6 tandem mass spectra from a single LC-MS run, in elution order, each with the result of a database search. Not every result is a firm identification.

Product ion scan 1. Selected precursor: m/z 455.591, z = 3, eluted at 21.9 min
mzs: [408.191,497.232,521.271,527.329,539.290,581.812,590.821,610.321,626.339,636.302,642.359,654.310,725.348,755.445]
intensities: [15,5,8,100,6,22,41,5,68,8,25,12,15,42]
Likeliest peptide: LAEE[Dehydrated]GKLDPVVGR (0.20); else LAE[Dehydrated]EGKLDPVVGR (0.20)
Positional isomers that this scan does not fully resolve.
Peak identities (top candidate):
y(5)+	527.329
y(11)-H2O++	581.812
y(11)++	590.821
b(6)+	610.321
y(12)++	626.339
y(6)+	642.359
y(7)+	755.445

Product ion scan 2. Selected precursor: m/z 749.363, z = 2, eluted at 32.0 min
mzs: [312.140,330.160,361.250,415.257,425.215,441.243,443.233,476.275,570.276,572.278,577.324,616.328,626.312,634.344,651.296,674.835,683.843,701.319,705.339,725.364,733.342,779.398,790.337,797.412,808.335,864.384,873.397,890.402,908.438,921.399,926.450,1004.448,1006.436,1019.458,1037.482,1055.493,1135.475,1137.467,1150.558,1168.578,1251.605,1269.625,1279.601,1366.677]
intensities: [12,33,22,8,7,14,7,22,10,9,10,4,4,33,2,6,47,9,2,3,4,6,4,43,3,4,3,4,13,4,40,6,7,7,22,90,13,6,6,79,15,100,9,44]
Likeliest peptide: MPTLEEYGTN[Deamidated]LTK (0.99)
Calculated mass: 1496.7069 Da; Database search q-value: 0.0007
Peak identities:
b(3)-H2O+	312.140
y(3)+	361.250
b(4)+	443.233
y(4)+	476.275
int. PTLEE	570.276
b(5)+	572.278
y(5)+	577.324
y(6)-H2O+	616.328
y(11)-H2O++	626.312
y(6)+	634.344
y(12)-H2O++	674.835
y(12)++	683.843
b(6)+	701.319
int. PTLEEY	733.342
y(7)-H2O+	779.398
y(7)+	797.412
b(7)+	864.384
y(8)-H2O+	908.438
b(8)+	921.399
y(8)+	926.450
b(9)-H2O+	1004.448
y(9)-H2O+	1037.482
y(9)+	1055.493
y(10)-H2O+	1150.558
y(10)+	1168.578
y(11)-H2O+	1251.605
y(11)+	1269.625
y(12)+	1366.677

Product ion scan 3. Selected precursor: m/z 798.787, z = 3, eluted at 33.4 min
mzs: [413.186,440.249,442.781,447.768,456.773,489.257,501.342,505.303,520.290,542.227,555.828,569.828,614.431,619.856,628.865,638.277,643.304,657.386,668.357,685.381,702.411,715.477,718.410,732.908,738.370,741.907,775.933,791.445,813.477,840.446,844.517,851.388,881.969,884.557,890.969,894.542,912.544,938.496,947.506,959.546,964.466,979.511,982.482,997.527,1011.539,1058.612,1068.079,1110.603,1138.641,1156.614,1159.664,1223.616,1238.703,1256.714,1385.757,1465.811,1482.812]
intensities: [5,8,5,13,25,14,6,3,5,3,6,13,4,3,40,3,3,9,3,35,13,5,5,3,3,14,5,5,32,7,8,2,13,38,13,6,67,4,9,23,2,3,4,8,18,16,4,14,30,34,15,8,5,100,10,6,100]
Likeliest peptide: [Carbamidomethyl]-RFQPVKVPEPTVDETIQILK (0.55)
Peak identities:
b(7)-H2O++	447.768
b(7)++	456.773
b(3)+	489.257
y(4)+	501.342
b(8)++	505.303
b(9)++	569.828
y(5)+	614.431
y(11)-H2O++	619.856
y(11)++	628.865
a(5)+	657.386
b(5)-NH3+	668.357
b(5)+	685.381
y(6)+	715.477
b(12)++	718.410
y(13)-H2O++	732.908
y(13)++	741.907
y(14)++	791.445
b(6)+	813.477
b(14)++	840.446
y(7)+	844.517
b(15)-H2O++	881.969
a(7)+	884.557
b(15)++	890.969
b(7)-H2O+	894.542
b(7)+	912.544
b(16)++	947.506
y(8)+	959.546
b(17)++	1011.539
y(9)+	1058.612
b(18)++	1068.079
b(9)+	1138.641
y(10)+	1159.664
y(11)-H2O+	1238.703
y(11)+	1256.714
y(12)+	1385.757
y(13)+	1482.812

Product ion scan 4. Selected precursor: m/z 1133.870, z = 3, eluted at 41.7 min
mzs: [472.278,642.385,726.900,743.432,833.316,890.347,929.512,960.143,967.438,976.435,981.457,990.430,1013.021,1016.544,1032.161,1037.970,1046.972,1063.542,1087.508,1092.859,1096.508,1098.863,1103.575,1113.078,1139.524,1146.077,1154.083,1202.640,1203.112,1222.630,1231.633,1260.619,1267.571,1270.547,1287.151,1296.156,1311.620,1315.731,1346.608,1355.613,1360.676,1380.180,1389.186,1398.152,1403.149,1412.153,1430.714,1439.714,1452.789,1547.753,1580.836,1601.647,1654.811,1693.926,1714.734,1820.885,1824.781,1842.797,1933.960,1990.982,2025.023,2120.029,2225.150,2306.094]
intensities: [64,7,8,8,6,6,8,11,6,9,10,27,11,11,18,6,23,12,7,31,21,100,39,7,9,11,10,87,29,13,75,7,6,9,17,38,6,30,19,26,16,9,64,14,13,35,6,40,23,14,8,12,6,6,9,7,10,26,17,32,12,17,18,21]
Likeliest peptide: AESETGEEGPM[Carbamidomethyl]VTESDIQHIVSSWTGIPVEK (0.25); else AESE[Carbamidomethyl]TGEEGPMVTESDIQHIVSSWTGIPVEK (0.10); else [Carbamidomethyl]-AESETGEEGPMVTESDIQHIVSSWTGIPVEK (0.10); else AESETGE[Carbamidomethyl]EGPMVTESDIQHIVSSWTGIPVEK (0.10)
Positional isomers that this scan does not fully resolve.
Peak identities (top candidate):
y(4)+	472.278
y(6)+	642.385
y(13)++	726.900
y(7)+	743.432
b(8)+	833.316
b(9)+	890.347
y(8)+	929.512
y(18)++	1013.021
y(9)+	1016.544
y(19)++	1063.542
y(10)+	1103.575
y(20)++	1113.078
y(11)+	1202.640
y(12)+	1315.731
y(13)+	1452.789
y(28)-H2O++	1547.753
y(14)+	1580.836
y(15)+	1693.926
y(18)+	2025.023
y(20)+	2225.150

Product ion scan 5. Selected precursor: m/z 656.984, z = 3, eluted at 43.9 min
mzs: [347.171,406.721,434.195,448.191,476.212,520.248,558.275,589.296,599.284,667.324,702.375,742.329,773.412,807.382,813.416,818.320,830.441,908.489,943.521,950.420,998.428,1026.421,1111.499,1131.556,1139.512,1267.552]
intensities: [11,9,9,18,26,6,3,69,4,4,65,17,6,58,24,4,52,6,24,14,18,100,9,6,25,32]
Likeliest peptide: AHPDVFN[Ammonia-loss]MMLQILEDGR (0.70)
Peak identities:
y(3)+	347.171
y(7)-H2O++	406.721
b(8)++	448.191
y(4)+	476.212
b(5)+	520.248
y(5)+	589.296
b(6)+	667.324
y(6)+	702.375
y(7)-NH3+	813.416
y(7)+	830.441
y(8)+	943.521
a(9)+	998.428
b(9)+	1026.421
b(10)+	1139.512
b(11)+	1267.552

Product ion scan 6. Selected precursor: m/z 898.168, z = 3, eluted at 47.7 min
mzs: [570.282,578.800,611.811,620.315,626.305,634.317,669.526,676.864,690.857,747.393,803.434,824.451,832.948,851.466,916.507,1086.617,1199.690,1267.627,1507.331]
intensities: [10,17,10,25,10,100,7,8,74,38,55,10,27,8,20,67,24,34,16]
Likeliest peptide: RLGHNFVGT[Formyl]EQILLGLIGEGTGIAAK (0.30); else [Formyl]-RLGHNFVGTEQILLGLIGEGTGIAAK (0.05)
Positional isomers that this scan does not fully resolve.
Peak identities (top candidate):
b(10)++	570.282
b(11)++	634.317
b(12)++	690.857
b(13)++	747.393
y(9)+	803.434
b(7)+	824.451
y(10)+	916.507
y(12)+	1086.617
y(13)+	1199.690
b(11)+	1267.627

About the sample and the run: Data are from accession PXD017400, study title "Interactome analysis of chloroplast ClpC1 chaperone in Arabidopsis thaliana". organism=Arabidopsis thaliana. Recorded for this sample: material: rosette leaf, StrepTactin affinity eluate. The peptides come from proteins digested with trypsin. MS instrument: Q Exactive.